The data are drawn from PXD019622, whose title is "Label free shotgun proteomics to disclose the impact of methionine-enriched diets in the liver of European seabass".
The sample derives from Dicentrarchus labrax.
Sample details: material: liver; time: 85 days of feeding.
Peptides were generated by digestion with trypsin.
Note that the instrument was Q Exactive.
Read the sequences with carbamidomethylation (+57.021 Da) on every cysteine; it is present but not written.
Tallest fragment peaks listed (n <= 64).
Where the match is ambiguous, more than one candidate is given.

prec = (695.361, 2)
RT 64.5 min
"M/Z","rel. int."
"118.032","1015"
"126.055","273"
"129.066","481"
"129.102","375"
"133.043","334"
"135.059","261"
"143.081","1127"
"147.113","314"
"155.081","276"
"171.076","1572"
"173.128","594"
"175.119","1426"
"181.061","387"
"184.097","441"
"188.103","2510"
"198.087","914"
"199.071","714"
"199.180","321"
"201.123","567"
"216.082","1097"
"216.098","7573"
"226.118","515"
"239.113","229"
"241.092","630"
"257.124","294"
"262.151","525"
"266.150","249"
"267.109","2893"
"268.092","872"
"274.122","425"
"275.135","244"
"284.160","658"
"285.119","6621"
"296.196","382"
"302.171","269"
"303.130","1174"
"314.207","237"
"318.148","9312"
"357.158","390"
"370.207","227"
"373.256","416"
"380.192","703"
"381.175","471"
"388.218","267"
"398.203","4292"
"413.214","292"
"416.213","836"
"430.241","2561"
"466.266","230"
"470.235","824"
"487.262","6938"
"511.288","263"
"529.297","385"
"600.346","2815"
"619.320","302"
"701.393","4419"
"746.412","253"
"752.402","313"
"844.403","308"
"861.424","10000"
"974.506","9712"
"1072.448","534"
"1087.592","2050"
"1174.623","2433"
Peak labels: {"y1": 175.119, "y2": 262.151, "y4": 430.241, "y5": 487.262, "y6": 600.346, "y7": 701.393, "y8": 861.424, "y9": 974.506, "y10": 1087.592, "y11": 1174.623, "b2": 216.098, "b3": 303.130, "b4": 416.213, "b5": 529.297, "y4-NH3": 413.214, "y5-NH3": 470.235, "y8-NH3": 844.403, "b2-H2O": 198.087, "b2-NH3": 199.071, "b3-H2O": 285.119, "b4-H2O": 398.203, "b5-H2O": 511.288, "a2": 188.103, "a3": 275.135, "a4": 388.218, "internal-GP": 155.081, "internal-SI-CO": 173.128, "internal-SI": 201.123, "internal-GPA": 226.118, "internal-IC": 274.122, "internal-TSI-H2O": 284.160, "internal-SII-H2O": 296.196, "internal-TSI": 302.171, "internal-SII": 314.207, "immonium C(cam)": 133.043}
Best candidate: NTSIICTIGPASR [99%]
Intensity explained: 74% | Bonds covered: 10 of 12 | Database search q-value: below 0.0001 | Protein: Pyruvate kinase (pklr, A0A8C4E580) | Order taken from the database: N1-T2, P10-A11